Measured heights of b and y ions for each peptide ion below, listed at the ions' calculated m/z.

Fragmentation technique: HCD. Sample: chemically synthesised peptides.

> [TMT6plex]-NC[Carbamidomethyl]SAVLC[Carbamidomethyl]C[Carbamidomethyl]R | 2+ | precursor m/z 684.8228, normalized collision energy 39
(175.119 65) y1
(335.150 20) y2
(344.213 27) b1
(495.180 10) y3
(504.244 21) b2
(591.276 24) b3
(608.264 13) y4
(662.313 100) b4
(707.333 12) y5
(761.381 98) b5
(778.370 15) y6
(865.402 32) y7
(874.465 44) b6
(1025.432 33) y8
(1034.496 12) b7
(1194.527 13) b8

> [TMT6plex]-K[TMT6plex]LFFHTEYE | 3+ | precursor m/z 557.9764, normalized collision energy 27
(148.060 23) y1
(294.218 2) b1++
(311.124 73) y2
(350.760 2) b2++
(424.294 8) b3++
(440.166 2) y3
(497.828 42) b4++
(541.214 4) y4
(566.358 88) b5++
(616.881 33) b6++
(681.403 100) b7++
(762.934 8) b8++
(994.649 4) b4

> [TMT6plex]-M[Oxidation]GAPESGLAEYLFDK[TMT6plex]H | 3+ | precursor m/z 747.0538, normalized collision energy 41
(156.077 69) y1
(257.171 20) y2++
(314.684 10) y3++
(377.206 8) b1
(388.219 22) y4++
(434.227 12) b2
(444.761 8) y5++
(505.264 100) b3
(513.335 84) y2
(526.292 5) y6++
(628.362 34) y3
(731.360 15) b5
(775.430 50) y4
(818.392 7) b6
(875.413 95) b7
(888.514 24) y5
(988.497 11) b8
(1051.577 10) y6
(1059.534 4) b9
(1180.620 5) y7
(1188.577 7) b10
(1251.657 5) y8